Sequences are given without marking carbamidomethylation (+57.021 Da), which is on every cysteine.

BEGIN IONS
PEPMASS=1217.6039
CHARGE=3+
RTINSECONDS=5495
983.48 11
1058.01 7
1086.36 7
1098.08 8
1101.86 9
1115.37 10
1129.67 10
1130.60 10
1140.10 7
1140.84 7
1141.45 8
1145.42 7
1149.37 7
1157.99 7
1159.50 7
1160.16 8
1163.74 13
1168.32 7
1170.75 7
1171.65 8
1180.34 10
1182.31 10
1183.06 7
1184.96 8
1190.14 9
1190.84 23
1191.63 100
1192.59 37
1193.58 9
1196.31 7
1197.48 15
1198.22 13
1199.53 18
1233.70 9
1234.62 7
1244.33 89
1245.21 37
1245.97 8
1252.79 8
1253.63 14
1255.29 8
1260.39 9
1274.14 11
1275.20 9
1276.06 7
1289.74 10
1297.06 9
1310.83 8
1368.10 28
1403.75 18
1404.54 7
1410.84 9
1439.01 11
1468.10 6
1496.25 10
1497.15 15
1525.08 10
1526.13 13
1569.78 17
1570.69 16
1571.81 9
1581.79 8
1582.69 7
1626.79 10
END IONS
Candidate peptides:
1) VAEVLFDAADANAIEEVNLAYEN[+0.9840]VKEVDGLDVSK (very low)
2) VAEVLFDAADANAIEEVN[+0.9840]LAYENVKEVDGLDVSK (very low)
3) VAEVLFDAADAN[+0.9840]AIEEVNLAYENVKEVDGLDVSK (very low)
The fragments leave the site open.
Marked peaks (first sequence): 1171.65 = y11-NH3, 1199.53 = b12-NH3, 1310.83 = y24^2, 1368.10 = y25^2, 1403.75 = y26^2, 1497.15 = y28^2, 1626.79 = y30^2

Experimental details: Protein digestion was performed with trypsin. Ion dissociation was performed by CID. Fragments were measured at unit resolution, so match them within 0.5 m/z.